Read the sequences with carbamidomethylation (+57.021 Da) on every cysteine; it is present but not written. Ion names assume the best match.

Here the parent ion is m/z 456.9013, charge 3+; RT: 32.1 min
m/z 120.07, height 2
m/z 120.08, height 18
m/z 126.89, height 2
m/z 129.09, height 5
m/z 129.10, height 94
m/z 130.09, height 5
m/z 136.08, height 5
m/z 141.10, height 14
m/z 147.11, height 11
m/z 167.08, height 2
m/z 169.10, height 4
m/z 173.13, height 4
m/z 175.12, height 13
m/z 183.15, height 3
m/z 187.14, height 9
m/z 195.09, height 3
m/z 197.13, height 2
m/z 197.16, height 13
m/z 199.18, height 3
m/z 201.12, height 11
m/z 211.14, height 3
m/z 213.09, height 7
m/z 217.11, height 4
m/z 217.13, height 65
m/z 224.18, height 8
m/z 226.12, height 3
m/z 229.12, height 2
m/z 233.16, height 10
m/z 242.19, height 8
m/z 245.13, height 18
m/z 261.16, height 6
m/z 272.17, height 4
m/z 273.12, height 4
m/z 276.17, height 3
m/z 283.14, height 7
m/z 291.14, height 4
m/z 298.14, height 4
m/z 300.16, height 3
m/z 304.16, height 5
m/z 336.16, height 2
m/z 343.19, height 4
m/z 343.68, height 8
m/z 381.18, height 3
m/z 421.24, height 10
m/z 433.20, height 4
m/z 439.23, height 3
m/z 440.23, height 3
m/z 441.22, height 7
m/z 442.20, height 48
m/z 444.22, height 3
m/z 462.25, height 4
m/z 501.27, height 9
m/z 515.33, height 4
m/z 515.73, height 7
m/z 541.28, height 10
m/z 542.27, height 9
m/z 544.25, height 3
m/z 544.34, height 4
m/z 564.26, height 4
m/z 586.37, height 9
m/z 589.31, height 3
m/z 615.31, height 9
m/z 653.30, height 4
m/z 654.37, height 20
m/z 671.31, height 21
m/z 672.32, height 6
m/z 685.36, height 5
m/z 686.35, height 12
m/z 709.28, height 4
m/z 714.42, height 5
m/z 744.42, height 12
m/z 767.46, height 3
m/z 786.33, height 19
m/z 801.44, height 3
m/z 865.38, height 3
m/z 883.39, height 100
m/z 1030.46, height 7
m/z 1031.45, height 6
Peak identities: 175.12 (y1 +R) | 304.16 (y2 +E) | 441.22 (y3 +H) | 542.27 (y4 +T) | 671.31 (y5 +E) | 336.16 (y5^2) | 786.33 (y6 +D) | 883.39 (y7 +P) | 442.20 (y7^2) | 1030.46 (y8 +F) | 515.73 (y8^2) | 564.26 (y9^2 +P) | 242.19 (b2 +KL) | 653.30 (y5-H2O) | 865.38 (y7-H2O) | 433.20 (y7-H2O^2) | 224.18 (b2-H2O) | 709.28 (int(PDETHE)) | 120.08 (Imm-F)
Peptide matches:
  KLPFPDETHER (99%)
Formula: C61H93N17O19
Calculated mass: 1367.6834 Da
Precursor error: -0.9 ppm
Explained intensity: 37%
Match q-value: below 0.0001
Neutral mass: 1367.682 Da
Order not fixed by the main ion series: K1-L2

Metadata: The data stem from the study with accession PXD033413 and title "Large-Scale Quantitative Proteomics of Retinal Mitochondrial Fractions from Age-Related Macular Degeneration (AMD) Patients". The sample was sourced from Homo sapiens. Digestion was done with trypsin. For these measurements the instrument was Orbitrap Fusion Lumos.